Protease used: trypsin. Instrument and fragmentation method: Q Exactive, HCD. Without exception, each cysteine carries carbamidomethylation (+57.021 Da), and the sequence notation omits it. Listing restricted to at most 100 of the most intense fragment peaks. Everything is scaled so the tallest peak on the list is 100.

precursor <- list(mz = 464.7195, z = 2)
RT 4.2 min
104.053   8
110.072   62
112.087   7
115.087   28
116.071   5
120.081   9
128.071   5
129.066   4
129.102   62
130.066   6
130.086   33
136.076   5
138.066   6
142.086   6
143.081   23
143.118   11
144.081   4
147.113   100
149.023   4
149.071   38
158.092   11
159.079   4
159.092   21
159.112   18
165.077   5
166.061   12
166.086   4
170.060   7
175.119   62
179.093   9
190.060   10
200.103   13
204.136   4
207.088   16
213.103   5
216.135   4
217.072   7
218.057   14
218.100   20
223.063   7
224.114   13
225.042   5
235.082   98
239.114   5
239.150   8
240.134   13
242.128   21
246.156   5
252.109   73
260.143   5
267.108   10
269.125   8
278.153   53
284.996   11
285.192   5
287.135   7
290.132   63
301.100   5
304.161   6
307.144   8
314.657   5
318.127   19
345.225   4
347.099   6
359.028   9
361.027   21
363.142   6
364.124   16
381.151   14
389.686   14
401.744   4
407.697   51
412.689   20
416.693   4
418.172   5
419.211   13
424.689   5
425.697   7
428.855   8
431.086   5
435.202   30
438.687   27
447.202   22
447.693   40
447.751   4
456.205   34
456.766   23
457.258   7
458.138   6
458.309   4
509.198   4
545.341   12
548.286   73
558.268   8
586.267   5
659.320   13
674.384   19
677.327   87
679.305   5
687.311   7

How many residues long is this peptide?
Residue count: 7.

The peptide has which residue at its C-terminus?
Arginine [R].

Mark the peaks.
175.12: y1 +R
304.16: y2 +E
435.20: y3 +M
548.29: y4 +I
677.33: y5 +E
407.70: y6(2+) +H
252.11: b2 +NH
381.15: b3 +E
158.09: y1-NH3
287.14: y2-NH3
418.17: y3-NH3
659.32: y5-H2O
235.08: b2-NH3
363.14: b3-H2O
364.12: b3-NH3
224.11: a2
456.21: p-NH3(2+)
104.05: imm(M)
110.07: imm(H)
112.09: imm(R-NH3)

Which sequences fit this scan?
1. NHEIMER, confident, 99%

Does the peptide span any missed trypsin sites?
There are none.